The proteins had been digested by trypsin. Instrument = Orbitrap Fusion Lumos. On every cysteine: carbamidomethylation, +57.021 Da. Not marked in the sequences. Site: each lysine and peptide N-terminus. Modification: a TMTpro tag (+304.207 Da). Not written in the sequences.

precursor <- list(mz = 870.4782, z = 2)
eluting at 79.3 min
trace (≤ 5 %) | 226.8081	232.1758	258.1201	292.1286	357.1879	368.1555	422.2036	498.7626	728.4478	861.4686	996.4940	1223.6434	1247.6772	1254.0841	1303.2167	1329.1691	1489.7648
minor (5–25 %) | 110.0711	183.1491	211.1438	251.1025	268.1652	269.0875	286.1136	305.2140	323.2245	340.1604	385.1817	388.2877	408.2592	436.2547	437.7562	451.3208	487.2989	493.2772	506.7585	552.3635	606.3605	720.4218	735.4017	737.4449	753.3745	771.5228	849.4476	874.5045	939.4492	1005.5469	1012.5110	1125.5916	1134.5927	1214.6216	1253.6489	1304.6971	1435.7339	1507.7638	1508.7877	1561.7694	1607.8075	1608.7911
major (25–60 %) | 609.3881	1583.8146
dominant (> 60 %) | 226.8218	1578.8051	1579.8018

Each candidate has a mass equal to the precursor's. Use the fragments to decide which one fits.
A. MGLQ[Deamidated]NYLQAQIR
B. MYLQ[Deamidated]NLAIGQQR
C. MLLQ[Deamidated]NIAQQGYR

A, namely MGLQ[Deamidated]NYLQAQIR. b and y ions matched in the spectrum: 14 for A, 2 for B and 2 for C.

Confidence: 0.99
Peaks accounted for:
* 305.2140 = intact tag
* 408.2592 = a1
* 436.2547 = b1
* 487.2989 = y4
* 493.2772 = b2
* 606.3605 = b3
* 728.4478 = y6
* 735.4017 = b4
* 849.4476 = b5
* 861.4686 = parent-H2O²⁺
* 1005.5469 = y8
* 1012.5110 = b6
* 1125.5916 = b7
* 1134.5927 = y9
* 1247.6772 = y10
* 1253.6489 = b8
* 1304.6971 = y11
* 1435.7339 = b10-NH3